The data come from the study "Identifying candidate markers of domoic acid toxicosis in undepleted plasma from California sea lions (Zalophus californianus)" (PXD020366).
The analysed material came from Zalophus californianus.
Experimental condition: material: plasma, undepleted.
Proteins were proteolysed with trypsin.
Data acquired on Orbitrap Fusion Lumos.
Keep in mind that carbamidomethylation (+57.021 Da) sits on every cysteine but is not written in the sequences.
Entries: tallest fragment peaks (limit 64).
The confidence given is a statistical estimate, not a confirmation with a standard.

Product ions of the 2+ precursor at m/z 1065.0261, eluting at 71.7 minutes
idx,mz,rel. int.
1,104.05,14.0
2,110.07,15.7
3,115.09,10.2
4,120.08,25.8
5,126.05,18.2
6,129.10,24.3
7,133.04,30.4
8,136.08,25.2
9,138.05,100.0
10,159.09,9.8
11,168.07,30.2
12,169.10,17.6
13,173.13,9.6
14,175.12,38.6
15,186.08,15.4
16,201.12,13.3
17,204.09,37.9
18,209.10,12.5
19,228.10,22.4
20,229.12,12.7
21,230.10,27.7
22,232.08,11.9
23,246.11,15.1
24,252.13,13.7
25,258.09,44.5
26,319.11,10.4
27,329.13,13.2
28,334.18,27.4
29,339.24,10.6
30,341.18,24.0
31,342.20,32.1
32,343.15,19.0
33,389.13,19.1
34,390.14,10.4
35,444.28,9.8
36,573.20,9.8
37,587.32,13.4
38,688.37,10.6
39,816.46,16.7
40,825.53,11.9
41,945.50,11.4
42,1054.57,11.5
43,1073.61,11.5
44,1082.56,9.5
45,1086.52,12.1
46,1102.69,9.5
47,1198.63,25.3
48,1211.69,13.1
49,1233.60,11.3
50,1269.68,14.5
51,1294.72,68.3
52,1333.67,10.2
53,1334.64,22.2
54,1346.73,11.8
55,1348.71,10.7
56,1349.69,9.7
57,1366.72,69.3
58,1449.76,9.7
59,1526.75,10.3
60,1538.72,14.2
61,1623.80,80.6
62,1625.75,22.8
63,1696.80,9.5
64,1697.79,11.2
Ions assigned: y1 +R at 175.12; y9 at 1054.57; y11 +GS at 1198.63; y12 +A at 1269.68; y13 +P at 1366.72; y14 +C at 1526.75; y15 +P at 1623.80; b3 +SAS at 246.11; y13-18 at 1348.71; y13-17 at 1349.69; b3-18 at 228.10; b4-18 at 341.18; int CPA at 329.13; Imm-F at 120.08; Imm-C(cam) at 133.04
Suggested sequence: SASLFPCPAGSFSSFQAVIR [90%]
Formula: C96H145N25O28S
Matched intensity: 30%
Protein's organism: Zalophus californianus
Residues whose order the peaks leave open: S1-S3, L4-F5, G10-S11, F12-I19